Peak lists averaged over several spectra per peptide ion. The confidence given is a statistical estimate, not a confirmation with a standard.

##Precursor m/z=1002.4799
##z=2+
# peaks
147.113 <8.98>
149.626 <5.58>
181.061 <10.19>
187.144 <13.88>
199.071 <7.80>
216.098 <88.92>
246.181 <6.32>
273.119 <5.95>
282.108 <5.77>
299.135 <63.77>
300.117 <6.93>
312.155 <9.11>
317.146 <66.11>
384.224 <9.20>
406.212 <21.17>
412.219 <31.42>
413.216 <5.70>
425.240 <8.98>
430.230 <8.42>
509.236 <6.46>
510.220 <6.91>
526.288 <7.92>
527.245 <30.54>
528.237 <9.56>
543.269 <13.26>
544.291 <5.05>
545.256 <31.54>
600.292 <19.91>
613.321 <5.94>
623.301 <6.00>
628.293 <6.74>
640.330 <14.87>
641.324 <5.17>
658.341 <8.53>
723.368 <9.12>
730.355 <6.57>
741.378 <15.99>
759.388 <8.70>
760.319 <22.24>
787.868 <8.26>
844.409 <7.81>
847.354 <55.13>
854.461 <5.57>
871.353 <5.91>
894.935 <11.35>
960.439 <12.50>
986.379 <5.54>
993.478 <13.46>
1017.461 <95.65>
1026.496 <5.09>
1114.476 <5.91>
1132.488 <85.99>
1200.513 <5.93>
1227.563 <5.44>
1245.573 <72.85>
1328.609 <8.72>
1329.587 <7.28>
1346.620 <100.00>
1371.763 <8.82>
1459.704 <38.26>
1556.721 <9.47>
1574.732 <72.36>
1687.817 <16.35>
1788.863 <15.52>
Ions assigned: 147.113 (y1), 199.071 (b2-NH3), 216.098 (b2), 246.181 (y2), 299.135 (b3-H2O), 300.117 (b3-NH3), 317.146 (b3), 406.212 (y3), 412.219 (b4-H2O), 413.216 (b4-H2O isotope), 430.230 (b4), 509.236 (y9++), 527.245 (b5-H2O), 543.269 (y4), 545.256 (b5), 600.292 (y5), 640.330 (b6-H2O), 641.324 (b6-H2O isotope), 658.341 (b6), 730.355 (y13++), 741.378 (b7-H2O), 759.388 (b7), 760.319 (y6), 787.868 (y14++), 844.409 (y15++), 847.354 (y7), 854.461 (b8-H2O), 894.935 (y16++), 960.439 (y8), 993.478 (prec-H2O++), 1017.461 (y9), 1114.476 (y10-H2O), 1132.488 (y10), 1245.573 (y11), 1328.609 (y12-H2O), 1329.587 (y12-NH3), 1346.620 (y12), 1459.704 (y13), 1556.721 (y14-H2O), 1574.732 (y14), 1687.817 (y15), 1788.863 (y16)
Proposed peptides:
1. SQTIDLTLDGLSC(cam)GHC(cam)VK (confidence 99%)
Modified residues: carbamidomethylation on C13 and carbamidomethylation on C16
Formula: C82H138N24O30S2
Share of listed intensity explained: 88%
Backbone bonds with an ion: 16 of 17
Protein: Copper-exporting P-type ATPase (copA, Q59385)
Species: Escherichia coli
Order not fixed by the main ion series: S1-Q2

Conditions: Source organism: Escherichia coli. Fragmentation technique: HCD.